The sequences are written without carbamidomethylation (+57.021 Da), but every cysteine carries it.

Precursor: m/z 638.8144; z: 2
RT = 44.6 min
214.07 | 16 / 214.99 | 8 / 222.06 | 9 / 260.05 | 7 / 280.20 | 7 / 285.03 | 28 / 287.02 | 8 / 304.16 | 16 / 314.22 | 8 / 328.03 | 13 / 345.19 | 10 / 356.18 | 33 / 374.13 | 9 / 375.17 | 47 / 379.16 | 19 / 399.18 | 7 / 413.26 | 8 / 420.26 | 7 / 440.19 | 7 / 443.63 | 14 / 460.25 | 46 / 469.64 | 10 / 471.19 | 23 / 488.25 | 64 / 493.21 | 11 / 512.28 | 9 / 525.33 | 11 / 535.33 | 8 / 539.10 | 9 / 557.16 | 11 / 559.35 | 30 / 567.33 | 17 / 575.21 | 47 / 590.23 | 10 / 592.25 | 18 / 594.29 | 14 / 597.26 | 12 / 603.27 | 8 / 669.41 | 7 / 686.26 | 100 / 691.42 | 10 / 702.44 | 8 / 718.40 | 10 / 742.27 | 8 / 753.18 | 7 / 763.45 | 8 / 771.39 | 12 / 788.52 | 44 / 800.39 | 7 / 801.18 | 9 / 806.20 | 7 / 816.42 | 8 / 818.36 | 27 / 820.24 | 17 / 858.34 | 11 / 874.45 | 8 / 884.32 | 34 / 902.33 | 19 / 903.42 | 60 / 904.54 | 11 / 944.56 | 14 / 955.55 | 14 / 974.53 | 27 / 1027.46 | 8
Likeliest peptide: SGSAADTQALAER [almost certain]
Elemental formula: C50H85N17O22 | Mass error: +6.8 ppm | Cleavages seen: 8 of 12 | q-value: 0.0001 | Neutral mass: 1275.614 Da
Labelled peaks: {"304.16": "y2", "375.17": "y3", "488.25": "y4", "559.35": "y5", "788.52": "y7", "903.42": "y8", "974.53": "y9", "374.13": "b5", "590.23": "b7", "718.40": "b8", "902.33": "b10", "669.41": "y6-18", "1027.46": "y10-18", "214.07": "b3-18", "285.03": "b4-18", "356.18": "b5-18", "884.32": "b10-18", "874.45": "a10", "471.19": "b6-18 or y4-17", "771.39": "y7-17 or b9-18", "904.54": "y8 13C"}

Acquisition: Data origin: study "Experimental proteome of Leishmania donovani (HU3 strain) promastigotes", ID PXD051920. Sample species: Leishmania donovani. The sample: strain: HU3; material: promastigote cells; time: mid-logarithmic growth phase; medium: RPMI with 10% fetal bovine serum and hemin. enzyme=trypsin. The spectra were recorded on LTQ Orbitrap Velos. Fragments were measured at unit resolution, so match them within 0.5 m/z.